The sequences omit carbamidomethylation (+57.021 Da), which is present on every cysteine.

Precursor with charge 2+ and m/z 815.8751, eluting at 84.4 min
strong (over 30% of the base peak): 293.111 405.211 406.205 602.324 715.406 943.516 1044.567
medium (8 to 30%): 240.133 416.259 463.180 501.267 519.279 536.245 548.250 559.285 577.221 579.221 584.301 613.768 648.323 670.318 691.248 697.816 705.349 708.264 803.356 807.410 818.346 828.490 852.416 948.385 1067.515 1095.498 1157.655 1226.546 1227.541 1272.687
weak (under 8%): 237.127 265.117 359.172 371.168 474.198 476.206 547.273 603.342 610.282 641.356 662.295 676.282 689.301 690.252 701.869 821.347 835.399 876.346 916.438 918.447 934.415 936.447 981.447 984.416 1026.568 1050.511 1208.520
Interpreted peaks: 237.127 y2; 240.133 int. PAA; 265.117 a2; 293.111 b2; 405.211 y4; 406.205 b3; 463.180 int. EGFE; 501.267 b4-H2O; 519.279 b4; 536.245 y5; 648.323 b5; 705.349 b6; 852.416 b7; 981.447 b8; 1095.498 b9; 1208.520 b10-H2O; 1226.546 b10; 1227.541 b10 isotope
Plausible peptides:
  EYIIEGFENMPAAF	near certain, 99%
Mods: none
Molecular formula: C76H107N15O23S
Precursor error: -1.7 ppm
Taxon: Homo sapiens
Measured neutral mass: 1629.736 Da
Specificity: one end was not made by the enzyme

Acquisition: Taxon: Homo sapiens. Sample details: material: esophagogastric junction tissue. Peptides were produced with trypsin as the protease. These spectra were measured on autoflex.